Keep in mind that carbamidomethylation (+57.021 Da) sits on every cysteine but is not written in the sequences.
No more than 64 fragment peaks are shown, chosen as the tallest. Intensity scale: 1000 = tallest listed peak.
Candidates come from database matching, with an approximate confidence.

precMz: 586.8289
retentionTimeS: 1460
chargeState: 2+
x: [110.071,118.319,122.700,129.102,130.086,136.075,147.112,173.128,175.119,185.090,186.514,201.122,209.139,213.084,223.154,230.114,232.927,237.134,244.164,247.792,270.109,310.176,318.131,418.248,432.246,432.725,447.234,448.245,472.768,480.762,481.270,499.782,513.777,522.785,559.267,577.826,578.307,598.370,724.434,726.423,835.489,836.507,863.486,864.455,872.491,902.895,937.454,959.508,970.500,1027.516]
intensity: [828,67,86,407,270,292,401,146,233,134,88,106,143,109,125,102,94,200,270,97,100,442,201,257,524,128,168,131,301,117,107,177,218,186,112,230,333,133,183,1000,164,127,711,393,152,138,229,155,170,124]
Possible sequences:
  RLNTLQHYK: 0.95
Elemental formula: C52H85N17O14
Matched intensity: 50%
Bond coverage: 4 of 8
Fragment assignments:
mz,ion
147.112,y1
310.176,y2
447.234,y3
598.370,b5
726.423,b6
863.486,b7
432.246,b7^2+
513.777,b8^2+
129.102,y1-H2O
130.086,y1-NH3
835.489,a7
577.826,precursor-H2O^2+
110.071,immonium H
136.075,immonium Y

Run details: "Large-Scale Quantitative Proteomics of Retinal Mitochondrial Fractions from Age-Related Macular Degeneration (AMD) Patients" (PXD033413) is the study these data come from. Sampled organism(s): Homo sapiens. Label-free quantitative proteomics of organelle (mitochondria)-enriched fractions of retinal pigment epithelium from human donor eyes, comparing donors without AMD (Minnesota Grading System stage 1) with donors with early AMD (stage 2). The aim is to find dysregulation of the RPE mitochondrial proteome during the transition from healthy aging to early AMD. Experimental condition: material: retinal pigment epithelium, organelle-enriched fraction; clinical group: no AMD (Minnesota Grading System stage 1). The proteins underwent trypsin digestion. The peptides were measured on Orbitrap Fusion Lumos.